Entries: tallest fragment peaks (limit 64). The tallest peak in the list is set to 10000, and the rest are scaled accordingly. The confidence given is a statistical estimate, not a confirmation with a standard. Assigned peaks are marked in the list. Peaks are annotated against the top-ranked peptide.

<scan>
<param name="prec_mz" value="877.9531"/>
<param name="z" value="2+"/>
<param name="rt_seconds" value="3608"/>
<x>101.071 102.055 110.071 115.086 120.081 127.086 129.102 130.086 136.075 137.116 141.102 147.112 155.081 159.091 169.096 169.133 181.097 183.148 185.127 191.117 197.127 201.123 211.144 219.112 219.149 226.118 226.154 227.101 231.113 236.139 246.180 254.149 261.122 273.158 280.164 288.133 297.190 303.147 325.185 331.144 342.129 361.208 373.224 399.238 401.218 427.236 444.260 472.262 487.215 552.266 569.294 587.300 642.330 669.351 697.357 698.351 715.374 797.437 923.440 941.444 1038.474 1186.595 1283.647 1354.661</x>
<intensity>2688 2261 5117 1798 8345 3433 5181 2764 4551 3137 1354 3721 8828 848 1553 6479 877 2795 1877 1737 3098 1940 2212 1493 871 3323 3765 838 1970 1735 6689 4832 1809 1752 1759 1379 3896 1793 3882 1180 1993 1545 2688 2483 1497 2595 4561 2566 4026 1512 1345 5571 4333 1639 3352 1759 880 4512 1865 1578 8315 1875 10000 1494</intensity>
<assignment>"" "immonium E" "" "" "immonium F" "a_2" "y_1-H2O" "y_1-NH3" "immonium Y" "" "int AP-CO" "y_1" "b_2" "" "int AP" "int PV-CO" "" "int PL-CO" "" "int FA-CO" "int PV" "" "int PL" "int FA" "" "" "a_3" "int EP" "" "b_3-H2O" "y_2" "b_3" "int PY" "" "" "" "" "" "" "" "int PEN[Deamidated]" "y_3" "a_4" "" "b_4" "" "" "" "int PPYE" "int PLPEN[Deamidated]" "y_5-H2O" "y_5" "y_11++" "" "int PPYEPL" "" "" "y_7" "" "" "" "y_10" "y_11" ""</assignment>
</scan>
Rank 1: GPVFAPPYEPLPEN[Deamidated]VK (99%)
Mods: deamidation on N14
Formula: C84H123N17O24
Precursor error: -0.6 ppm
Explained intensity: 64%
Bonds covered: 10 of 15
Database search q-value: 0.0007
Source protein: DNA topoisomerase 1 (TOP1, P11387)
Protein positions: 224-239
Neutral mass: 1753.892 Da

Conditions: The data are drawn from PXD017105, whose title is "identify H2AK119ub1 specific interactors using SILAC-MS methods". Origin (species): Homo sapiens. Sample details: strain: HEK293T; material: nuclear extract pull-down; extract: mononucleosome pull-down, in-gel digest; bait: H2AK119ub1 mononucleosome and unmodified H2A mononucleosome mixed. Proteolysis was carried out with trypsin. MS instrument: Q Exactive | fragmentation: HCD.